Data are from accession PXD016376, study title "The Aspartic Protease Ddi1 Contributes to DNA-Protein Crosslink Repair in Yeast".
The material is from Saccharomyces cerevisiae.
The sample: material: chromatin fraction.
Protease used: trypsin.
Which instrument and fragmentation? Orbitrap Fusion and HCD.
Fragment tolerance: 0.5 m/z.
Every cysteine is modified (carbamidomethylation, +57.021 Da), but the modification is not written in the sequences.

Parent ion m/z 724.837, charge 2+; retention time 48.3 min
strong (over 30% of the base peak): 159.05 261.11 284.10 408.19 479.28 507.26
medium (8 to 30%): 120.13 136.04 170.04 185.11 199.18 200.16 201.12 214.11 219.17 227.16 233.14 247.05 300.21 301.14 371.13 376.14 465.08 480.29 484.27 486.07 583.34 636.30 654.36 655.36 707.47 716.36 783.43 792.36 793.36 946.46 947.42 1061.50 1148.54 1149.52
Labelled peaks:
* 185.11 = y1
* 300.21 = y2
* 484.27 = y4
* 583.34 = y5
* 654.36 = y6
* 783.43 = y7
* 946.46 = y8
* 1061.50 = y9
* 1148.54 = y10
* 301.14 = b2
* 1149.52 = b10
* 284.10 = b2-NH3
* 486.07 = b4-NH3
* 371.13 = b3-NH3 or y3
* 136.04 = Y immonium
* 655.36 = y6 iso1
Plausible peptides:
  WNSDYEAVIADR[Label:13C(6)15N(4)] (0.99)
Mods: a heavy SILAC label on R12
Molecular formula: C57[13C]6H91N13[15N]4O22
Calculated mass: 1447.6607 Da
Explained intensity: 36%
Bond coverage: 9 of 11
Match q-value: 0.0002
Protein match: Tricalbin-1 (TCB1, Q12466)
Residues: 575-586